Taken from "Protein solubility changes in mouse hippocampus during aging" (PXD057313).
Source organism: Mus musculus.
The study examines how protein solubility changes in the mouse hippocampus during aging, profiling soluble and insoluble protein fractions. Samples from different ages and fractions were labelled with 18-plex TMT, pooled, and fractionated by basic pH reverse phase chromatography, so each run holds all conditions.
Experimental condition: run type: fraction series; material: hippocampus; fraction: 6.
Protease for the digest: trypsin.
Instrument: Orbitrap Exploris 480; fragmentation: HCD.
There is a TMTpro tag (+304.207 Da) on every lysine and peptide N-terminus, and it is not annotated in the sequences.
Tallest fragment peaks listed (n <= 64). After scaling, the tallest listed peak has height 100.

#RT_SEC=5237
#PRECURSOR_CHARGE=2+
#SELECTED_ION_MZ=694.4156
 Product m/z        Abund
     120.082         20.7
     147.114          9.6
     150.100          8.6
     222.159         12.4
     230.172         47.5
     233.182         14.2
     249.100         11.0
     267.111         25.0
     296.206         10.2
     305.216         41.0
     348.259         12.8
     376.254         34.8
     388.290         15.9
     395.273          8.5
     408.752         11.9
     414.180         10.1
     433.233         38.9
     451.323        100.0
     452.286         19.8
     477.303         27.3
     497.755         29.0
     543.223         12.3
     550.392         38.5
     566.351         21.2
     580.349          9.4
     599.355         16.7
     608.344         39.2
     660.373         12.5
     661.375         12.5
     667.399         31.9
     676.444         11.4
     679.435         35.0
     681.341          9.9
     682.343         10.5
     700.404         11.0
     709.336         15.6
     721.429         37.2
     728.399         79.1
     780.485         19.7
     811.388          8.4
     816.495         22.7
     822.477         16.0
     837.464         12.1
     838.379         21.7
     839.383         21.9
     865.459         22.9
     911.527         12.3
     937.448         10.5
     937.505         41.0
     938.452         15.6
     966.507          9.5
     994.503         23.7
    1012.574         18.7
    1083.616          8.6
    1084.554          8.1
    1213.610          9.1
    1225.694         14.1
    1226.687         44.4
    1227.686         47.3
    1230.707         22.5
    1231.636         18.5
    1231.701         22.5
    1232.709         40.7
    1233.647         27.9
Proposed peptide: ATMLTDK
Estimated confidence: 99%
Could also be: none
Elemental formula: C48[13C]14H108N10[15N]4O18S
Error: +9.3 ppm
Species: Mus musculus
Residues the ladder does not order: none
Ions assigned:
451.323 y1
566.351 y2
667.399 y3
780.485 y4
911.527 y5
1012.574 y6
376.254 b1
477.303 b2
608.344 b3
721.429 b4
822.477 b5
937.505 b6
348.259 a1
580.349 a3
305.216 intact tag